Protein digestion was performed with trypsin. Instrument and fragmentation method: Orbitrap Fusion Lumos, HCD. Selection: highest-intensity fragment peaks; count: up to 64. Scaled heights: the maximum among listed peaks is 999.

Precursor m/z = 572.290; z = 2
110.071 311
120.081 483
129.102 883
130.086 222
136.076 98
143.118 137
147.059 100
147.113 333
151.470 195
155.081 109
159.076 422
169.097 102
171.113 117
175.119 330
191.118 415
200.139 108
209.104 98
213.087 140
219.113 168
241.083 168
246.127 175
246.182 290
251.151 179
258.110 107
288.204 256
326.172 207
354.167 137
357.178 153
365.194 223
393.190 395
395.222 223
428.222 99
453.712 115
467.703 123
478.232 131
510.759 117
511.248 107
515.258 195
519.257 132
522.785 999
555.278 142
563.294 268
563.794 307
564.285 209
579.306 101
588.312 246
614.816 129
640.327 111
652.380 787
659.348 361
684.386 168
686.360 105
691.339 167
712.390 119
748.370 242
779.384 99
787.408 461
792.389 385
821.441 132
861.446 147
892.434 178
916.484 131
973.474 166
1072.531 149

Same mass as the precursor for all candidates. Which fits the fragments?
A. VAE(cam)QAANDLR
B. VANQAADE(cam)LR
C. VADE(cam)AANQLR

Final answer: A, VAE(cam)QAANDLR.

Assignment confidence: 90%
Peaks accounted for:
mz,ion
143.118,a2
171.113,b2
175.119,y1
288.204,y2
357.178,b3
478.232,y8-H2O²⁺
588.312,y5
659.348,y6
787.408,y7
973.474,y8